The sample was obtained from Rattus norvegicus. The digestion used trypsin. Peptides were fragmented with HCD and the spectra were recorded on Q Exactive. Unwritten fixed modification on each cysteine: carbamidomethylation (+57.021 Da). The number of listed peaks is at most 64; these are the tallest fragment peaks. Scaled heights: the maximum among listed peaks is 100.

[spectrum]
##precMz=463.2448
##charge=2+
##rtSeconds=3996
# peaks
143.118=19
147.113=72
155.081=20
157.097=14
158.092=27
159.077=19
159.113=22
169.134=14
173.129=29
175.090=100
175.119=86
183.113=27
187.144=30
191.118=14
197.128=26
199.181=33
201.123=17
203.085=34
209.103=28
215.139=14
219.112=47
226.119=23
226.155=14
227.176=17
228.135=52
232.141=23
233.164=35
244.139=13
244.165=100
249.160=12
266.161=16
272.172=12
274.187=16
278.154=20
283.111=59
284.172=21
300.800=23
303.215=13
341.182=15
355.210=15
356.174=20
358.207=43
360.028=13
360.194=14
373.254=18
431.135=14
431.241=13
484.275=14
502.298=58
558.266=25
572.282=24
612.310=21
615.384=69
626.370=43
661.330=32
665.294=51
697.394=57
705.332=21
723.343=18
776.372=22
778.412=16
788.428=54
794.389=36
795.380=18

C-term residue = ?
Arginine, R.

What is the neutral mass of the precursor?
Computed: 924.475 Da. Method: (m/z − 1.00728) × 2.

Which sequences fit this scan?
1) M(+15.99)YLEVVR [confident, 99%]

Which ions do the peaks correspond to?
y1-NH3 158.09
y1 175.12
y2 274.19
a2 283.11
b3-CH4SO 360.19
y3 373.25
y4 502.30
y5 615.38

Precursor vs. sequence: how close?
Calculation gives m/z 463.2442, hence an error of +1.2 ppm.

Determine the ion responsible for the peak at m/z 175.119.
The ion y1 accounts for m/z 175.119: the last residue (R), charge 1+.

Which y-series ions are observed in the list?
y1, y2, y3, y4 and y5.